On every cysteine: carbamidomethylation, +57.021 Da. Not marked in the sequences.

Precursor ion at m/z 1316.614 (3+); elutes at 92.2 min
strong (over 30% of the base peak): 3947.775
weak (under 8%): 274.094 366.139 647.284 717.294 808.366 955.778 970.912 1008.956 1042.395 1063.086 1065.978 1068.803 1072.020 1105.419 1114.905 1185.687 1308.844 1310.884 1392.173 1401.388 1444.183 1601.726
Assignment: MLDGEVTDMVEAQSLSLNPQHIDIYSASWGPEDDGK
Confidence in the match: low
Could also be: none
Observed mass: 3946.820 Da
Fragment matches:
mz,ion
647.284,y12-H2O²⁺
717.294,y7
1392.173,b25-NH3²⁺
1444.183,b26²⁺
1601.726,y29²⁺
3947.775,precursor

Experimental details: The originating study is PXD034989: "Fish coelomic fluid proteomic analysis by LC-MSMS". The sample was digested using trypsin. MS used: timsTOF Pro.